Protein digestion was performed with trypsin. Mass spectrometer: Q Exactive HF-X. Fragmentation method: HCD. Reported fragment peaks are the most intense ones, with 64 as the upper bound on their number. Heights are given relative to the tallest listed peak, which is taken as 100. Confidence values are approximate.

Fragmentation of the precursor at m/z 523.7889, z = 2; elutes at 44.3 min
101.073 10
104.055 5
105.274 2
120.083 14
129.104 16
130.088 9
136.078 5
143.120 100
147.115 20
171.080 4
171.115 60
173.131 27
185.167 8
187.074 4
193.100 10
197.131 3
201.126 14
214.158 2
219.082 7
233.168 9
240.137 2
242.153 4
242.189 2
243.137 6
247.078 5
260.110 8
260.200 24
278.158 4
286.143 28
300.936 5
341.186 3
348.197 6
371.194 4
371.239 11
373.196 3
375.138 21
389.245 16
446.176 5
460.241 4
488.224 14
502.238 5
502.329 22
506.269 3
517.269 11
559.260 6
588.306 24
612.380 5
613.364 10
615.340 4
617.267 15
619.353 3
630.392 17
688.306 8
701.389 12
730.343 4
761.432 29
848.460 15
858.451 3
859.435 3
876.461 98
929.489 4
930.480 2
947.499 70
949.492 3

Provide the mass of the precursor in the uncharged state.
From (m/z − 1.00728) × 2 we get 1045.563 Da.

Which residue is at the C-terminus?
Lysine, written K.

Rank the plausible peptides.
1. VADMQLELK [99%]

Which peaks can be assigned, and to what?
  101.073 immonium Q
  104.055 immonium M
  129.104 y1-H2O
  130.088 y1-NH3
  143.120 a2
  147.115 y1
  171.115 b2
  187.074 int AD
  214.158 int QL-CO
  219.082 int DM-CO
  242.153 int QL
  242.189 y2-H2O
  243.137 int LE
  247.078 int DM
  260.110 int MQ
  260.200 y2
  286.143 b3
  373.196 int MQL
  375.138 int DMQ
  389.245 y3
  446.176 int ADMQ
  488.224 int DMQL
  502.238 int MQLE
  502.329 y4
  612.380 y5-H2O
  613.364 y5-NH3
  630.392 y5
  761.432 y6
  858.451 y7-H2O
  859.435 y7-NH3
  876.461 y7
  929.489 y8-H2O
  930.480 y8-NH3
  947.499 y8

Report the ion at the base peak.
m/z 143.120 is labelled a2, which refers to the first 2 residues (VA), charge 1+, minus CO.

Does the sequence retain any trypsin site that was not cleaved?
It has none.

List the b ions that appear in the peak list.
b2 and b3.